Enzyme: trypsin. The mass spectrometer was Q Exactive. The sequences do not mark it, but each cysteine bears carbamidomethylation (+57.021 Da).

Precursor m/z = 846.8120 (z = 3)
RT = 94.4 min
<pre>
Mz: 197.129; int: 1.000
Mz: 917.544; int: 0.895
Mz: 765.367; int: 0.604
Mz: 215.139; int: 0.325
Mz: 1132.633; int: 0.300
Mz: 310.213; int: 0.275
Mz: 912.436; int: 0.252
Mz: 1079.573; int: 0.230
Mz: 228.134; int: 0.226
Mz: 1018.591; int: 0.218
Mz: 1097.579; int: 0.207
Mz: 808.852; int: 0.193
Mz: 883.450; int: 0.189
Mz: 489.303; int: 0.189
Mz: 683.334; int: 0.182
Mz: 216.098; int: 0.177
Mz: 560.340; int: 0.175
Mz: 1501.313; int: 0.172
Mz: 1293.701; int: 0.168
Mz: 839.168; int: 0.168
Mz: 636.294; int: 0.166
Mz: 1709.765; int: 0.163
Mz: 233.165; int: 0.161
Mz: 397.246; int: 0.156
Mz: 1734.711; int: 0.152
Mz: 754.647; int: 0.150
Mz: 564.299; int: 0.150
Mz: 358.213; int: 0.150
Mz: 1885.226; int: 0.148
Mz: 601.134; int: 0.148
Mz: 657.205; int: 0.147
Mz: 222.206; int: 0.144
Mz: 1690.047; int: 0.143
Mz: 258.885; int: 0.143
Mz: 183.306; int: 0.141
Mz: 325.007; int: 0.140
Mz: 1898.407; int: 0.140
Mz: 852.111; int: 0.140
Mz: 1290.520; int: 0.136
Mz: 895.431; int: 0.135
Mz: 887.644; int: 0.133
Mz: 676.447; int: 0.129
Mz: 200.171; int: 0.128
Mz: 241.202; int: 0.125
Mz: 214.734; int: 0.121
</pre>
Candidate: LPVSPTSNSLTPVINTPFIAVGSVK, very likely, 90%
Calculated mass: 2537.4105 Da
Error: +1.4 ppm
Share of listed intensity explained: 35%
Precursor neutral mass: 2537.414 Da
Order not fixed by the main ion series: L1-V3, P5-S9, L10-T11, P12-V13, P17-I19, V21-K25
Interpreted peaks: y5 (489.303), y6 (560.340), y9 (917.544), y10 (1018.591), y11 (1132.633), b3 (310.213), b4 (397.246), b9 (883.450), b11 (1097.579), b13 (1293.701), b11-H2O (1079.573), int(AVG) (228.134), int(PFI) (358.213)